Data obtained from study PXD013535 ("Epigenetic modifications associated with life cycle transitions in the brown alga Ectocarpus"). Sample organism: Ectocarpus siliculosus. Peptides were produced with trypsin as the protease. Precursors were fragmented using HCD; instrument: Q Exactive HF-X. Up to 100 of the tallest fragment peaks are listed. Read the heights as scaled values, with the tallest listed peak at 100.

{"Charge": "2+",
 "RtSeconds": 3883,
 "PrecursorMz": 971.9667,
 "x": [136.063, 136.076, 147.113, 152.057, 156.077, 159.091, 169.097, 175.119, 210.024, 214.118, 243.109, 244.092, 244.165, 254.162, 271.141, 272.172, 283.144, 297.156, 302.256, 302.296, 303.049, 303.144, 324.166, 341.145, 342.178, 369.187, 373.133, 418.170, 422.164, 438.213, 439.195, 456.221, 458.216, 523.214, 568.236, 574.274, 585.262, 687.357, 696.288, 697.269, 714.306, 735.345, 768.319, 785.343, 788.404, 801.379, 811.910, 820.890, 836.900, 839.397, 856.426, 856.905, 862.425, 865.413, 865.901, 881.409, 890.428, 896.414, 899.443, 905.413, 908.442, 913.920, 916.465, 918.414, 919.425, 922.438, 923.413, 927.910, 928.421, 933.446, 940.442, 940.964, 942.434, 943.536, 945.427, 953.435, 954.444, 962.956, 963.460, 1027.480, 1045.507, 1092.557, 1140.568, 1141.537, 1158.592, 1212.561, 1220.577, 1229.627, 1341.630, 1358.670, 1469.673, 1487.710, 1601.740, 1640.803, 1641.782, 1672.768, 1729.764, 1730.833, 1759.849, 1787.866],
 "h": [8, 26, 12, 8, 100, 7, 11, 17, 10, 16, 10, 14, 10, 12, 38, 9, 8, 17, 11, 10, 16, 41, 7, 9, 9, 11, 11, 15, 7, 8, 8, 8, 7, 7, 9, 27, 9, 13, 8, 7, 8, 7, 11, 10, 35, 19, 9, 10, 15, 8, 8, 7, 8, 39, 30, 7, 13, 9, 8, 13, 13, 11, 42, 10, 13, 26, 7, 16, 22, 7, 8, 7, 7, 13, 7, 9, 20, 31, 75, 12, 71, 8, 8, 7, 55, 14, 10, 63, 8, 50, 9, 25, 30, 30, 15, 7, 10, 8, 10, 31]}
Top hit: VNGANEEALEQTLRDFH (prob. 99%)
Modified residues: none | Calculated mass: 1941.9181 Da | Protein: Flagellar outer arm dynein 14 kDa light chain LC5 (Esi_0164_0065, D7FM89) | Location: 107-123 | Observed mass: 1941.919 Da | Order taken from the database: none
Marked peaks: 156.077 -> y1+, 214.118 -> b2+, 243.109 -> internal NGA, 244.092 -> internal NE, 271.141 -> b3+, 303.144 -> y2+, 324.166 -> b4-H2O+, 342.178 -> b4+, 373.133 -> internal NEE, 418.170 -> y3+, 438.213 -> b5-H2O+, 439.195 -> b5-NH3+, 456.221 -> b5+, 568.236 -> b6-NH3+, 574.274 -> y4+, 585.262 -> b6+, 687.357 -> y5+, 696.288 -> b7-H2O+, 714.306 -> b7+, 768.319 -> b8-NH3+, 785.343 -> b8+, 788.404 -> y6+, 801.379 -> y13++, 820.890 -> b15++, 836.900 -> y14++, 856.905 -> y15-NH3++, 865.413 -> y15++, 881.409 -> b9-NH3+, 899.443 -> y7-NH3+, 913.920 -> y16-NH3++, 916.465 -> y7+, 922.438 -> y16++, 962.956 -> parent-H2O++, 963.460 -> parent-NH3++, 1027.480 -> b10+, 1045.507 -> y8+, 1140.568 -> y9-H2O+, 1158.592 -> y9+, 1229.627 -> y10+, 1358.670 -> y11+, 1487.710 -> y12+, 1601.740 -> y13+, 1640.803 -> b15+, 1787.866 -> b16+